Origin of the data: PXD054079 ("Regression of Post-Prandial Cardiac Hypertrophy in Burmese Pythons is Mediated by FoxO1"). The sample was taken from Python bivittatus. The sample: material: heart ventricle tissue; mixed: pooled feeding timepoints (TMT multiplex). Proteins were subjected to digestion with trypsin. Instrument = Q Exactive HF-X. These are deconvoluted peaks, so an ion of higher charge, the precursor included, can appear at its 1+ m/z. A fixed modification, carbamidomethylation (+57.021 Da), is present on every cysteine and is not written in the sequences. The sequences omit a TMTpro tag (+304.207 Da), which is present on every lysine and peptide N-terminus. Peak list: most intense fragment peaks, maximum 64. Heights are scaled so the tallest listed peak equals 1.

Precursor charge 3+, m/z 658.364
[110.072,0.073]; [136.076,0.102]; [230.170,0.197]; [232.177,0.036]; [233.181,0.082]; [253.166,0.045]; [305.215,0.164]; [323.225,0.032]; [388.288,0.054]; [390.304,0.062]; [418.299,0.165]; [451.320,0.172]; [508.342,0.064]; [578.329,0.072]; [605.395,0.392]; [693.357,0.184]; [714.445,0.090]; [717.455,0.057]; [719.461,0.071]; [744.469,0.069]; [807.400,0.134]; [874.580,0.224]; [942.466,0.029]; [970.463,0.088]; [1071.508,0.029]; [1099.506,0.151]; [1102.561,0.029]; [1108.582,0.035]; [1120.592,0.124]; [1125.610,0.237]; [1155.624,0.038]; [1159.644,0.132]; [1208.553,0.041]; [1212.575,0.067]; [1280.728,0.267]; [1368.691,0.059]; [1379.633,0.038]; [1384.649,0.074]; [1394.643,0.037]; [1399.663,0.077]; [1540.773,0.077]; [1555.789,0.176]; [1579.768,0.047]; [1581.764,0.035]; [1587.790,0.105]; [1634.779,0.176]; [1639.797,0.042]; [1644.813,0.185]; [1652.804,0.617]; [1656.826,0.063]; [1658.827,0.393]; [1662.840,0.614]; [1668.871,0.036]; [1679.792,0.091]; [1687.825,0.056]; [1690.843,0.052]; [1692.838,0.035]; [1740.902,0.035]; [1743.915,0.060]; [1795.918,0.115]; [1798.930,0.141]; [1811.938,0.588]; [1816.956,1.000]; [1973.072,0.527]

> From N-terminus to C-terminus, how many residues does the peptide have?
It has 11 residues.

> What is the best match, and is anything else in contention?
LCDNYEIRPGK
P(correct): 99%

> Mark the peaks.
ion	m/z
prec	1973.072
y3	605.395
y8	1280.728
y5	874.580
b3	693.357
y10	1555.789
y1	451.320
b1	418.299
whole tag	305.215
b6	1099.506
b4	807.400
immonium Y	136.076
b5	970.463
b2	578.329
y4-NH3	744.469
y2	508.342
a1	390.304
b8	1368.691
a6	1071.508
a5	942.466

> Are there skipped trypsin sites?
There are none.

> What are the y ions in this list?
y1, y2, y3, y5, y8 and y10.